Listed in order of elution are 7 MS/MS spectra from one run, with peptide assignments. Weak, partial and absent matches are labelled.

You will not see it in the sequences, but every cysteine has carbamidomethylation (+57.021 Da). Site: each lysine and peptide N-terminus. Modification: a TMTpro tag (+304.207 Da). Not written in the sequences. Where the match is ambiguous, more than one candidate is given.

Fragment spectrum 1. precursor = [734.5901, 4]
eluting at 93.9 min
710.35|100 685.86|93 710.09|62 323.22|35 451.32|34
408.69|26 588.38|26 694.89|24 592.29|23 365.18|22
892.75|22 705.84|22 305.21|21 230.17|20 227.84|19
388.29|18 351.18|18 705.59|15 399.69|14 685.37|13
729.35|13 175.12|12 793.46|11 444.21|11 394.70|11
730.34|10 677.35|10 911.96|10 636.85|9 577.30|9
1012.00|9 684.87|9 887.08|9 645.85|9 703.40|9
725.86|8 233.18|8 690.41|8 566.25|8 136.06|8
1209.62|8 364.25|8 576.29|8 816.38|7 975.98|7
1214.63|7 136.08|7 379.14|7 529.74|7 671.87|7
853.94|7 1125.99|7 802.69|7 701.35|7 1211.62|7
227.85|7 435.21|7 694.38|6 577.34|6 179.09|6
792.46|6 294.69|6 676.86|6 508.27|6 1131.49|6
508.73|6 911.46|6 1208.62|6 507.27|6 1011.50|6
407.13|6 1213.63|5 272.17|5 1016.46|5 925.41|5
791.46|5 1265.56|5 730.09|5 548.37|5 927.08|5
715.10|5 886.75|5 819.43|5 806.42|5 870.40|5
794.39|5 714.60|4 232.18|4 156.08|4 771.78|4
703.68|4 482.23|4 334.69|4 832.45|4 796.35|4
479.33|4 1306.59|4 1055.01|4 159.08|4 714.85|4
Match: not identified

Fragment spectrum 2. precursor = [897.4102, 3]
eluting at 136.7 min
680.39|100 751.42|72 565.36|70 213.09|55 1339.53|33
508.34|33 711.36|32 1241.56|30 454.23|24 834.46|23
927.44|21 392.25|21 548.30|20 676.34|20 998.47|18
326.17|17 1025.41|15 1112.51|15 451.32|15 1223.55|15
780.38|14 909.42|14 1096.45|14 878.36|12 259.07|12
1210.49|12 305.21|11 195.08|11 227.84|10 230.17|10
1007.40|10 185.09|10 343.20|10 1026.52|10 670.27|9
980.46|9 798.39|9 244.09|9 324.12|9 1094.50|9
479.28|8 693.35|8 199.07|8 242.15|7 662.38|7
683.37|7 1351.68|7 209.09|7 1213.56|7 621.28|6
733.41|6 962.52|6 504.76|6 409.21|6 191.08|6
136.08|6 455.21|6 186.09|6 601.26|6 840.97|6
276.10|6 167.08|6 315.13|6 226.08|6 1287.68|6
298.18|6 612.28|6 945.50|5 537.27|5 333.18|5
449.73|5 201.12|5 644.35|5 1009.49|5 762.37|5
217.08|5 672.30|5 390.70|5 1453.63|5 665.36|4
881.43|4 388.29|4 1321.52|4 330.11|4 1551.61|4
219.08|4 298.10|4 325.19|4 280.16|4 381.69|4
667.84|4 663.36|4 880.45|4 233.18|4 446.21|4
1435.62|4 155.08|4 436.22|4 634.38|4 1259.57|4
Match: SSSYS[+79.9663]EANEPDLQM[+15.9949]AN[+0.9840]GGK
Certainty: fairly confident, 90%
Other contenders: n/a
Protein: Disabled homolog 2-interacting protein (DAB2IP, Q5VWQ8); Species: Homo sapiens; Order not shown by the fragments: S3-E6, P10-D11
Matched peaks: 680.39 y4; 751.42 y5; 565.36 y3; 213.09 internal-PD; 1339.53 b9; 508.34 y2; 711.36 b4-H2O; 1241.56 b9-H3PO4; 454.23 internal-PDLQ; 834.46 y6-CH4SO; 927.44 b6-H3PO4; 392.25 b1; 548.30 b3-H2O; 676.34 y10++; 998.47 b7-H3PO4; 326.17 internal-PDL; 1025.41 b6; 1112.51 b8-H3PO4; 451.32 y1; 1096.45 b7; 878.36 b5-H2O; 1210.49 b8; 305.21 whole tag; 1007.40 b6-H2O; 185.09 internal-PD-CO; 1026.52 y7; 798.39 b5-H3PO4; 244.09 internal-NE; 479.28 b2; 242.15 internal-LQ; 662.38 y4-H2O; 1351.68 y10; 962.52 y7-CH4SO; 191.08 internal-M[+15.9949]A-CO; 136.08 immonium Y; 455.21 internal-EPDL; 186.09 internal-AN; 601.26 internal-PDLQM[+15.9949]; 276.10 internal-QM[+15.9949]; 315.13 internal-EAN; 226.08 internal-NE-H2O; 1287.68 y10-CH4SO; 449.73 y6++; 644.35 y10-CH4SO++; 1009.49 y7-NH3; 672.30 internal-PDLQM[+15.9949]A; 1453.63 b11-H3PO4; 881.43 y6-NH3; 1321.52 b9-H2O; 1551.61 b11; 219.08 internal-M[+15.9949]A; 667.84 y10-NH3++; 663.36 y4-NH3

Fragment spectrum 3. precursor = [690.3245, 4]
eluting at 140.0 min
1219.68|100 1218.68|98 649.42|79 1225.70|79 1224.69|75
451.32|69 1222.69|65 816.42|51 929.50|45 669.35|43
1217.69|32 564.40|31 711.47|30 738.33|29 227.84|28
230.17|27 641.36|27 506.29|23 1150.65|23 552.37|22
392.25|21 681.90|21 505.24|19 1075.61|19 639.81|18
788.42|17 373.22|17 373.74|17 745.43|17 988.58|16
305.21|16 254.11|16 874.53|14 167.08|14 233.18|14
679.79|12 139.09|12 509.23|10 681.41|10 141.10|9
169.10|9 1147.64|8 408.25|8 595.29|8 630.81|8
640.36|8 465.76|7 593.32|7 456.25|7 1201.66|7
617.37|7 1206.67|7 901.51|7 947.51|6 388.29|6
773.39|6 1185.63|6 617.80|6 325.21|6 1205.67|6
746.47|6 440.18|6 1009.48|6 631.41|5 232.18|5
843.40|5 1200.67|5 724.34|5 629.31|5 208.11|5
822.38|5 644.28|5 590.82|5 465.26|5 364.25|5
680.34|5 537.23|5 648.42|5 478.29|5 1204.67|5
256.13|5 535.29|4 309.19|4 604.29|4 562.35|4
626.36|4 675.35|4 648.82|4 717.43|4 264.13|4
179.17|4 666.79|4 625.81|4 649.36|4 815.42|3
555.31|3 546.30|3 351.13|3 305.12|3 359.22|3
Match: RSS[+79.9663]QPS[+79.9663]PTAVPASDS[+79.9663]PPTK
Certainty: doubtful, 30%
Other contenders: RS[+79.9663]SQPS[+79.9663]PTAVPASDS[+79.9663]PPTK, doubtful, 25%; RSS[+79.9663]QPSPT[+79.9663]AVPASDS[+79.9663]PPTK, doubtful, 25%; RS[+79.9663]SQPSPT[+79.9663]AVPASDS[+79.9663]PPTK, doubtful, 15%
Protein: MAP7 domain-containing protein 1 (MAP7D1, Q3KQU3); Species: Homo sapiens
Matched peaks, assuming the first: 649.42 y3; 451.32 y1; 738.33 b10++; 552.37 y2; 505.24 b6-H3PO4++; 639.81 b9-H3PO4++; 373.22 b4-H3PO4++; 373.74 y4++; 745.43 b4-H3PO4; 305.21 whole tag; 679.79 b9-H2O++; 408.25 y5-H3PO4++; 465.76 y6-H3PO4++; 593.32 y9-H3PO4++; 617.37 b3-H3PO4; 773.39 b12-H3PO4++; 1185.63 y9-H3PO4; 325.21 y3++; 746.47 y4; 1009.48 b6-H3PO4; 631.41 y3-H2O; 843.40 b4; 822.38 b12++; 644.28 b8-H2O++; 256.13 internal-PAS; 309.19 b3-H3PO4++; 604.29 b8-H3PO4++

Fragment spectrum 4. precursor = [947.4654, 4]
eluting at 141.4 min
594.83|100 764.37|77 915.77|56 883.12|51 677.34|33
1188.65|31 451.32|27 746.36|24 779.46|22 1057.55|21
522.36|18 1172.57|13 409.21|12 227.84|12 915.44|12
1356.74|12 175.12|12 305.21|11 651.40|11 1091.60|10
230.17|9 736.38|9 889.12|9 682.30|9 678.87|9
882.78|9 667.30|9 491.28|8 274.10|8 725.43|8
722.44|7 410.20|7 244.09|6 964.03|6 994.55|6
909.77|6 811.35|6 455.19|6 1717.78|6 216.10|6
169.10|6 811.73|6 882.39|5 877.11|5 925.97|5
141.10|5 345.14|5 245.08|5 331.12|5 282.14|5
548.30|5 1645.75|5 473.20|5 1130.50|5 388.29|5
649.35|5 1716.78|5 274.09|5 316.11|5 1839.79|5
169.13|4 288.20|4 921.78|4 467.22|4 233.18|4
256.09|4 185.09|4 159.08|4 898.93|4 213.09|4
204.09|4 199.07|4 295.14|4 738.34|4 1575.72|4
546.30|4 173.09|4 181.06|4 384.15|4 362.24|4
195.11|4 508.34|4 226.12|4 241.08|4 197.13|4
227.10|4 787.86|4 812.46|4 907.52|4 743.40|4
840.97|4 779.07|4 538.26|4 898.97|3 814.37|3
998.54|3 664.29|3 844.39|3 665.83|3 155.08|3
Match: GEGESPPVN[+0.9840]GTDEAAGATGDAIEPAPPSQGAEAK
Certainty: confident, 99%
Other contenders: n/a
Protein: MARCKS-related protein (MARCKSL1, P49006); Species: Homo sapiens; Order not shown by the fragments: P6-V8, G10-A14, G16-I22, P24-A25
Matched peaks: 594.83 y9++; 764.37 b5; 677.34 b4; 1188.65 y9; 451.32 y1; 746.36 b5-H2O; 779.46 y5; 1057.55 b8; 522.36 y2; 1172.57 b9; 409.21 internal-PPVN[+0.9840]; 1356.74 y11; 305.21 whole tag; 651.40 y3; 1091.60 y8; 736.38 a5; 678.87 y11++; 491.28 b2; 274.10 internal-GES; 722.44 y4; 410.20 internal-PPSQ; 244.09 internal-GDA; 994.55 y7; 1717.78 b15 M+1; 216.10 internal-SQ; 169.10 internal-PA; 141.10 internal-PA-CO; 345.14 internal-ATGD; 245.08 internal-DE; 282.14 internal-SPP; 548.30 b3; 1645.75 b14; 649.35 a4; 1716.78 b15; 316.11 internal-EGE; 169.13 internal-PV-CO; 467.22 internal-PPSQG; 256.09 internal-GES-H2O; 185.09 internal-SP; 159.08 internal-GT; 546.30 y8++; 173.09 internal-AT; 362.24 b1; 195.11 internal-PP; 197.13 internal-PV; 227.10 internal-EP; 907.52 y6; 743.40 y12++; 538.26 internal-PPSQGA; 155.08 internal-AT-H2O

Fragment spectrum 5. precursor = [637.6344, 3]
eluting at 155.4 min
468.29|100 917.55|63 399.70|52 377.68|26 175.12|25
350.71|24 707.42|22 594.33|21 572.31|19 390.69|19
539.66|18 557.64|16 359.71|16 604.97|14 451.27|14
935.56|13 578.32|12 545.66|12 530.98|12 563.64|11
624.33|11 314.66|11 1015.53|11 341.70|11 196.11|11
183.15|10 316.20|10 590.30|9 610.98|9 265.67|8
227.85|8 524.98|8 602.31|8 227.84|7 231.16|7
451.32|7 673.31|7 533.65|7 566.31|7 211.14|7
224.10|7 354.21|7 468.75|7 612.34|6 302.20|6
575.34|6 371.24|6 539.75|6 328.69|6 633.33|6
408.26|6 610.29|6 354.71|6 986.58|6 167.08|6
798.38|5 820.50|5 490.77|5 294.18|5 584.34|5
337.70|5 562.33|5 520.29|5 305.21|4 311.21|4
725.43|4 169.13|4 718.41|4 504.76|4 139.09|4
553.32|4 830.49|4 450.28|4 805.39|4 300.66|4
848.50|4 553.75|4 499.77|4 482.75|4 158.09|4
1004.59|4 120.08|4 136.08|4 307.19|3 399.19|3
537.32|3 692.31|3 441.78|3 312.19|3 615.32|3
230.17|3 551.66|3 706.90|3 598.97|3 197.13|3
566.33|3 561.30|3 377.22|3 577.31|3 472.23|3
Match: no peptide assigned

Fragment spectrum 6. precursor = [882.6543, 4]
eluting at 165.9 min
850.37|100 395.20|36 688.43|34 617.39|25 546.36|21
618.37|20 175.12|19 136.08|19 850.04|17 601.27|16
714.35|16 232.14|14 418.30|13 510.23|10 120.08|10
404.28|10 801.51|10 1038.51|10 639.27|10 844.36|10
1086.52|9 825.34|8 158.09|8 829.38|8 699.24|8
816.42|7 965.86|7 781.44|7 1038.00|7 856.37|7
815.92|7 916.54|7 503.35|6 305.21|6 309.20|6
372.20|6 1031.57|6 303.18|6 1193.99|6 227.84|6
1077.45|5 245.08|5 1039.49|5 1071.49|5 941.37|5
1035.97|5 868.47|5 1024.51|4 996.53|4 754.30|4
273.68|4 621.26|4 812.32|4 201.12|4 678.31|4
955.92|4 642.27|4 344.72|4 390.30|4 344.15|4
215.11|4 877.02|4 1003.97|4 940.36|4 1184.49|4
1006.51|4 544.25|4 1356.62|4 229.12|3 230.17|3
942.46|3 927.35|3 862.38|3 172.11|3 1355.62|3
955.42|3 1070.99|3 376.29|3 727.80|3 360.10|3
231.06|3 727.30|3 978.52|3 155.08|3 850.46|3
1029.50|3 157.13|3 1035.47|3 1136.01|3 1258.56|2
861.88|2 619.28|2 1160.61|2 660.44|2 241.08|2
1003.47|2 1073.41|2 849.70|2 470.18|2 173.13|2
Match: LQAALDDEEAGGRPAM[+15.9949]EPGN[+0.9840]GSLDLGGDS[+79.9663]AGR
Certainty: fairly confident, 90%
Other contenders: n/a
Protein: Heterogeneous nuclear ribonucleoprotein U (HNRNPU, Q00839); Species: Homo sapiens; Order not shown by the fragments: E9-R13, P14-E17, P18-N20, G21-L23, G26-D28
Matched peaks: 688.43 b4; 617.39 b3; 546.36 b2; 175.12 y1; 601.27 y7-H3PO4; 714.35 y8-H3PO4; 232.14 y2; 418.30 b1; 801.51 b5; 1038.51 b17++ M+1; 158.09 y1-NH3; 829.38 y9-H3PO4; 699.24 y7; 816.42 b13++ M+1; 1038.00 b17++; 815.92 b13++; 916.54 b6; 305.21 whole tag; 372.20 y4-H3PO4; 1031.57 b7; 303.18 y3; 1071.49 y23-H3PO4++ M+1; 1035.97 y22-H3PO4++ M+1; 812.32 y8; 678.31 y15-H3PO4++; 390.30 a1; 344.15 internal-LDD; 215.11 y2-NH3; 1184.49 y12; 544.25 y6-H3PO4; 1356.62 y15-H3PO4 M+1; 942.46 y10-H3PO4; 927.35 y9; 1355.62 y15-H3PO4; 1070.99 y23-H3PO4++; 727.80 y15++ M+1; 360.10 internal-DDE; 727.30 y15++; 1029.50 y11-H3PO4; 1035.47 y22-H3PO4++; 1258.56 y14-H3PO4; 1160.61 b8; 660.44 a4; 470.18 y4

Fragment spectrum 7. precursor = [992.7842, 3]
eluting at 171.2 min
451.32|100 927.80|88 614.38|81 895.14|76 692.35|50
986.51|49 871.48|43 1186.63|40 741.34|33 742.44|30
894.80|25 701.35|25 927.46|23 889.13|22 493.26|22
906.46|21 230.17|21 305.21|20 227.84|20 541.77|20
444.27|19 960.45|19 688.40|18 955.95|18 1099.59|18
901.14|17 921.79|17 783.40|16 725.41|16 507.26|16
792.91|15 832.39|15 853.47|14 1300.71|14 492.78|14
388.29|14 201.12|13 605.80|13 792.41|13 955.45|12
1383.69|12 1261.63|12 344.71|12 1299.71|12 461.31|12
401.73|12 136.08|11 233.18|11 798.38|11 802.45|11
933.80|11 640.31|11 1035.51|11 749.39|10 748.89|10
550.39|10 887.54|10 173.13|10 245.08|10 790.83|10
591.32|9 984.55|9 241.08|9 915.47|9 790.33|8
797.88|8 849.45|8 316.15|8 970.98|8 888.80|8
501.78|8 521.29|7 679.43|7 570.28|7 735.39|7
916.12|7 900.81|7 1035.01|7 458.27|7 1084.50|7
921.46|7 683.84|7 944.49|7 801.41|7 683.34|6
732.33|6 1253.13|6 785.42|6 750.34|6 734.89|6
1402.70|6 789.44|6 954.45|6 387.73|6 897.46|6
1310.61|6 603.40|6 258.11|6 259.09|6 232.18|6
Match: RTGS[+79.9663]NIS[+79.9663]GASS[+79.9663]DISLDEQYK
Certainty: tentative, 40%
Other contenders: RTGS[+79.9663]NIS[+79.9663]GAS[+79.9663]SDISLDEQYK, doubtful, 35%; RT[+79.9663]GSNIS[+79.9663]GASS[+79.9663]DISLDEQYK, doubtful, 10%; RT[+79.9663]GSNIS[+79.9663]GAS[+79.9663]SDISLDEQYK, doubtful, 10%
Protein: Oxysterol-binding protein 1 (OSBP, P22059); Species: Homo sapiens
Matched peaks, assuming the first: 451.32 y1; 614.38 y2; 986.51 y5; 871.48 y4; 1186.63 y7; 742.44 y3; 305.21 whole tag; 541.77 b7-H3PO4++; 688.40 b4-H3PO4; 1099.59 y6; 725.41 y3-NH3; 507.26 b6++; 853.47 y4-H2O; 1300.71 y8 M+1; 605.80 b9-H3PO4++; 344.71 b4-H3PO4++; 1299.71 y8; 461.31 b1; 401.73 b5-H3PO4++; 136.08 immonium Y; 802.45 b5-H3PO4; 790.83 b12-H3PO4++ M+1; 790.33 b12-H3PO4++; 316.15 internal-DIS; 570.28 b8-H3PO4++; 458.27 b6-H3PO4++

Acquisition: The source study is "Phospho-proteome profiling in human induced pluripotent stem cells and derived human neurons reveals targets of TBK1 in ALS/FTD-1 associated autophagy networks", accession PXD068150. Organism: Homo sapiens. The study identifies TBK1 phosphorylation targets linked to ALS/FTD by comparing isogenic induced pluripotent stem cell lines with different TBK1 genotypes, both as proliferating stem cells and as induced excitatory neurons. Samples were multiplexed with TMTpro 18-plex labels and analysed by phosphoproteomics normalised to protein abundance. Sample details: method: TMTpro 18-plex, Orbitrap HCD MS2. Protease for the digest: trypsin. Spectra were acquired by HCD fragmentation.